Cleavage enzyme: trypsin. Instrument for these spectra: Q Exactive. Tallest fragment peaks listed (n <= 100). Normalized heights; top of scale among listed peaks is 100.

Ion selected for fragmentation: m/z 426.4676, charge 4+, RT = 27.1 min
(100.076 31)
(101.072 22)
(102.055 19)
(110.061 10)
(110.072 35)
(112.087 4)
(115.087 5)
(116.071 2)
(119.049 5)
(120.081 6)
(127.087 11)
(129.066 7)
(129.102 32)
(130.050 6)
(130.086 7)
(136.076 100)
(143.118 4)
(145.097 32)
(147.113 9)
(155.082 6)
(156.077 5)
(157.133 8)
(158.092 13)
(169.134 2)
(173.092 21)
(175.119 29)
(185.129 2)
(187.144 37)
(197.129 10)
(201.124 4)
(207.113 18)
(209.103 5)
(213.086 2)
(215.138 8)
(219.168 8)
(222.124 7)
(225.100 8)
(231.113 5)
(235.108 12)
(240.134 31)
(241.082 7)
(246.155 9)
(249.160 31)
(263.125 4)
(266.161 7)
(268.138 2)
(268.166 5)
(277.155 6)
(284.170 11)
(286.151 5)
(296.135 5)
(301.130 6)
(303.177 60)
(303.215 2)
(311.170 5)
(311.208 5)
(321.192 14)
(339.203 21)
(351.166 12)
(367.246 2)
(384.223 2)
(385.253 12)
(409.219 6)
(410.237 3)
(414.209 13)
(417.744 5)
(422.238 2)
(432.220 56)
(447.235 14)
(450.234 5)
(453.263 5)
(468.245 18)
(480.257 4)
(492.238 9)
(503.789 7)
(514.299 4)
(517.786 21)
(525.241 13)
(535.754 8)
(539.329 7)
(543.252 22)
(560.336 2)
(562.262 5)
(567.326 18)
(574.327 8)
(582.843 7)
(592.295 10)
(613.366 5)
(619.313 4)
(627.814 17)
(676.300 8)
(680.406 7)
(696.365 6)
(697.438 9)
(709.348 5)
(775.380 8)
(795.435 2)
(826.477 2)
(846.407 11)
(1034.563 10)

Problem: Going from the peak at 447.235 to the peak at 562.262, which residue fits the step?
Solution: Peak-to-peak difference 115.027; matches asparagine (N) with deamidation, residue mass 115.027.

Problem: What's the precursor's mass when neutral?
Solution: Neutral mass: 1701.841 Da; formula: (m/z − 1.00728) × 4.

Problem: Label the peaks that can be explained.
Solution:
136.076,imm(Y)
110.072,imm(H)
145.097,a2
129.102,y1-H2O
173.092,b2
627.814,y11++
447.235,y3
284.170,y2
846.407,y7
592.295,y10++
492.238,y8++
147.113,y1
676.300,y5
535.754,y9++
775.380,y6
130.086,y1-NH3
266.161,y2-H2O
155.082,b2-H2O
409.219,ALSH internal
709.348,y12++
268.166,b3-H2O
296.135,SHA internal
562.262,y4

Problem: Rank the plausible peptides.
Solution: ATLYALSHAVNN(deam)YHK (confidence 0.95)

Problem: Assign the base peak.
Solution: You are looking at imm(Y) at m/z 136.076, which corresponds to the immonium ion of tyrosine.